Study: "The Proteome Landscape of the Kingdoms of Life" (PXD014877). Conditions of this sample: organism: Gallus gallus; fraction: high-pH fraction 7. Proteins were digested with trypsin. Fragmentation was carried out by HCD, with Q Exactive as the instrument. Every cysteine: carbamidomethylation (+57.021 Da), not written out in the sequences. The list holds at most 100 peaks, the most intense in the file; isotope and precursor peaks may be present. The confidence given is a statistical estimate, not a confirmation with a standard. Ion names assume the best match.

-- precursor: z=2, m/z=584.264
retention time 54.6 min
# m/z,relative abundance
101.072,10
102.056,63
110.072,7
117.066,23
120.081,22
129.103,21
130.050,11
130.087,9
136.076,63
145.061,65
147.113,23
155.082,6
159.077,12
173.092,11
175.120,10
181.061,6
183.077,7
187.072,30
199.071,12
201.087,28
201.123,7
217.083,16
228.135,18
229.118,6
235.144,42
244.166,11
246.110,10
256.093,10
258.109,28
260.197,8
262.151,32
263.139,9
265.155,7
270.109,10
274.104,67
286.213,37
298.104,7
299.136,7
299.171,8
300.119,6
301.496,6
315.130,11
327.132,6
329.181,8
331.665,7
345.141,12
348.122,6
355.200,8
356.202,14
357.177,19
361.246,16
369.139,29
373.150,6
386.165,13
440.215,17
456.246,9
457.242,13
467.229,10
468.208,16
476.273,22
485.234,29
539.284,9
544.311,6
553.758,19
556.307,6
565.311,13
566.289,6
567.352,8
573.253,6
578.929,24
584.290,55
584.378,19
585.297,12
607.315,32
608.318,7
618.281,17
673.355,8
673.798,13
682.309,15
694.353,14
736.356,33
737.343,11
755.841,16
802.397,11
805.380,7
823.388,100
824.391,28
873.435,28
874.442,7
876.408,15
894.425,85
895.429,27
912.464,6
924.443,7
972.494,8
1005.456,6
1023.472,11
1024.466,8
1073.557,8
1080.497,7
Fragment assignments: 102.056 (E immonium), 117.066 (a2), 129.103 (y1-H2O), 130.087 (y1-NH3), 145.061 (b2), 147.113 (y1), 246.110 (a3), 256.093 (b3-H2O), 258.109 (int GEA), 260.197 (y2), 274.104 (b3), 327.132 (b4-H2O), 345.141 (b4), 348.122 (int SEM), 361.246 (y3), 476.273 (y4), 607.315 (y5), 608.318 (y5 iso1), 736.356 (y6), 805.380 (y7-H2O), 823.388 (y7), 824.391 (y7 iso1), 876.408 (y8-H2O), 894.425 (y8), 895.429 (y8 iso1), 1005.456 (y9-H2O), 1023.472 (y9), 1080.497 (y10)
Rank 1: SGEASEMDTLK
ID confidence: almost certain, 99%
Modified residues: none
Chemical formula: C46H78N12O21S
Theoretical neutral mass: 1166.5125 Da
Intensity explained: 42%
Cleavages seen: 10 of 10
Protein match: lysophospholipase (PNPLA7, A0A8V1AG25)
Order not shown by the fragments: none